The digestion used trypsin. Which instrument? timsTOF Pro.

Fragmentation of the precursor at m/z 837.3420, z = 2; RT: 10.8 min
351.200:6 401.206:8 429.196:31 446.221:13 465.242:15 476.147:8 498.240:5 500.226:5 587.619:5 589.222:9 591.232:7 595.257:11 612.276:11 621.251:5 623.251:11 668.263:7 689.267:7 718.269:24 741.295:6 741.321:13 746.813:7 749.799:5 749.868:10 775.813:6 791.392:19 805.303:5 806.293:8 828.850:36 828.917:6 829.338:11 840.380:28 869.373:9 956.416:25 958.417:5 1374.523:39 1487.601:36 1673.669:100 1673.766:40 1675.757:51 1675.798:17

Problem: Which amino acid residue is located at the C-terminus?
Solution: K = lysine.

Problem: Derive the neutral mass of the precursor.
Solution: A neutral mass of 1672.669 Da follows from (m/z − 1.00728) × 2.

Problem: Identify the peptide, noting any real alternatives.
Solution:
- DAIEC[Carbamidomethyl]ESQEM[Oxidation]NFGK (prob. 99%)

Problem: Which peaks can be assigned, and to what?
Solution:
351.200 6 y3
401.206 8 ?
429.196 31 b4
446.221 13 ?
465.242 15 y4
476.147 8 ?
498.240 5 ?
500.226 5 ?
587.619 5 ?
589.222 9 b5
591.232 7 ?
595.257 11 y5-NH3
612.276 11 y5
621.251 5 ?
623.251 11 y10++
668.263 7 ?
689.267 7 ?
718.269 24 b6
741.295 6 ?
741.321 13 y6
746.813 7 ?
749.799 5 ?
749.868 10 ?
775.813 6 ?
791.392 19 ?
805.303 5 b7
806.293 8 ?
828.850 36 ?
828.917 6 ?
829.338 11 ?
840.380 28 ?
869.373 9 y7
956.416 25 y8
958.417 5 ?
1374.523 39 y11
1487.601 36 y12
1673.669 100 precursor
1673.766 40 ?
1675.757 51 ?
1675.798 17 ?